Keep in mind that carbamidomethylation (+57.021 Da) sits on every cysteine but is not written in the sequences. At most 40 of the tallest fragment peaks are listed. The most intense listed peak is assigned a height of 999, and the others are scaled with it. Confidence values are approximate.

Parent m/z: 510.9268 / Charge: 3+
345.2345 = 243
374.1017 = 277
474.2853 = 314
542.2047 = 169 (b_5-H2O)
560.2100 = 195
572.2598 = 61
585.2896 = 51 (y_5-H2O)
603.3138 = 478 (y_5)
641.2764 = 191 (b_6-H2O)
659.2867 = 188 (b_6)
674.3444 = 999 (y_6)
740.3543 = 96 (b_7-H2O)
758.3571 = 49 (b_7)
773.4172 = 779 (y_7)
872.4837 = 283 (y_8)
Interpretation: SVDEEVVVAEEGIR - 90%
Modifications: none
Error: +0.8 ppm
Stretches of unproven order: S1-V6, E10-R14

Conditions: Taxonomy: Arabidopsis thaliana. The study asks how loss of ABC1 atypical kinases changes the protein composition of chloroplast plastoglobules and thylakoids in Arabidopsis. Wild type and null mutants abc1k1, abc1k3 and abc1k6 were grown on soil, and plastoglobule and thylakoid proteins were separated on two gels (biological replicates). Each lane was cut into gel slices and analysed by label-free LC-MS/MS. Experimental condition: strain: Col-0; time: 2.5 weeks growth; medium: soil, 16 hour photoperiod. The protein sample was treated with trypsin for digestion. The mass spectrometer used for acquisition was Q Exactive.